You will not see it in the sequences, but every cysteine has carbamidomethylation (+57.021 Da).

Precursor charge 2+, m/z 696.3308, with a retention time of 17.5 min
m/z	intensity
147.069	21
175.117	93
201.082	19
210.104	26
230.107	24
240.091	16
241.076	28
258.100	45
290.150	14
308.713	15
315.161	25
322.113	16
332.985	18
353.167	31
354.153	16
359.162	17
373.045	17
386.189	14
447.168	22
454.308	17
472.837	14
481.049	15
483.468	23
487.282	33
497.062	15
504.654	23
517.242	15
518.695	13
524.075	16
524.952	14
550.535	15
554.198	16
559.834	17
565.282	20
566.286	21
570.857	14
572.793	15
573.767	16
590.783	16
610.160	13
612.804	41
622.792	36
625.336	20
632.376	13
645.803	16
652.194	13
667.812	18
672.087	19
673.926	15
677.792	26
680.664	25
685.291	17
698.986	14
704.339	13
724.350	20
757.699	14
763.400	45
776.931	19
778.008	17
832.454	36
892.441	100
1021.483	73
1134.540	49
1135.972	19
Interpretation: EQLEEFEAQLR
Match confidence: confident
Matched intensity: 30% | Bonds covered: 6 of 10 | Neutral mass: 1390.647 Da | Residues the ladder does not order: E1-Q2, F6-E7, A8-L10
Ions assigned: 892.441 is y7 | 175.117 is y1 | 1021.483 is y8 | 763.400 is y6 | 258.100 is b2 | 487.282 is y4 | 241.076 is b2-NH3 | 230.107 is a2 | 240.091 is b2-H2O

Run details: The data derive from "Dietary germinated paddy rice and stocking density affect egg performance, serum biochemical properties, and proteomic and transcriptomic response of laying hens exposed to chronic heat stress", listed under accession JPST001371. Origin (species): Gallus gallus. Laying hens under chronic cyclic heat stress were raised at low or high stocking density and fed diets with 0, 74 or 148 g/kg germinated paddy rice in a 2 × 3 factorial design. Serum was sampled at 0, 7 and 14 weeks and analysed by shotgun proteomics to find proteins responding to density and diet. Sample details: strain: Hy-line Brown; material: serum; heat stress: chronic cyclic 27-35 °C; method: nanoLC-MS/MS Q-TOF positive mode. Peptides were produced with trypsin as the protease.